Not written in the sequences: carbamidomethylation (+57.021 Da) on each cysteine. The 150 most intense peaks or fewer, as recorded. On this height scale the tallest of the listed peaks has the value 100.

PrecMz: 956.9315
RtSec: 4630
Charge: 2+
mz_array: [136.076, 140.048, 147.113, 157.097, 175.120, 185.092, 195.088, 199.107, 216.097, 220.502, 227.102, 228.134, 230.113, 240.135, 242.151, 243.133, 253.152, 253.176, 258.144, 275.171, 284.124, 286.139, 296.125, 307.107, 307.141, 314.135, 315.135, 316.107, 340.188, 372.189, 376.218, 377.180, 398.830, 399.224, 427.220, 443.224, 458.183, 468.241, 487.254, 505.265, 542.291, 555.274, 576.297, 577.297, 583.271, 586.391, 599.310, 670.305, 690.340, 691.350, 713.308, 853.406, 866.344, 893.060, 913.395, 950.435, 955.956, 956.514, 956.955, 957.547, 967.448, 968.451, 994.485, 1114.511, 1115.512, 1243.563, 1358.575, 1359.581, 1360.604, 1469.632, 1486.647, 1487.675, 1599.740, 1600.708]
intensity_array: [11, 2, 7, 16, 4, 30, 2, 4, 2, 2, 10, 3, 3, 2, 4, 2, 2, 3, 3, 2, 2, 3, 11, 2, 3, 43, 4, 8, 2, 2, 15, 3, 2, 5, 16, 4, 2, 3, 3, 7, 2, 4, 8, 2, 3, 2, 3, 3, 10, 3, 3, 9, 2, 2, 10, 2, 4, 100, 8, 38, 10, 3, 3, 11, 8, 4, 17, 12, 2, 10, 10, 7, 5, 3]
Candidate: SPELQDEFNYNAETQK (very strong, 99%)
PTMs: none; Elemental formula: C82H121N21O32; Bonds covered: 14 of 15; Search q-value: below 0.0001; Species: Nematostella vectensis; Neutral mass: 1911.848 Da; Order not shown by the fragments: S1-P2
Fragment annotation: Y immonium 136.076, y1 147.113, a2 157.097, b2 185.092, internal PE-CO 199.107, internal PE 227.102, internal TQ 230.113, internal LQ 242.151, internal EL 243.133, y2-NH3 258.144, y2 275.171, a3 286.139, b3-H2O 296.125, b3 314.135, b3 13C 315.135, internal PEL 340.188, y3 376.218, a4 399.224, b4 427.220, y4-H2O 487.254, y4 505.265, b5 555.274, y5 576.297, y5 13C 577.297, internal PELQD 583.271, b6 670.305, y6 690.340, y6 13C 691.350, y7 853.406, y8-NH3 950.435, y8 967.448, y8 13C 968.451, y9 1114.511, y9 13C 1115.512, y10 1243.563, y11 1358.575, y11 13C 1359.581, y12-NH3 1469.632, y12 1486.647, y13 1599.740

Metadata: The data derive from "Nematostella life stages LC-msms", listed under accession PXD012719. Sample from Nematostella vectensis. Peptides were produced with trypsin as the protease. Instrument: Q Exactive (fragmentation by HCD).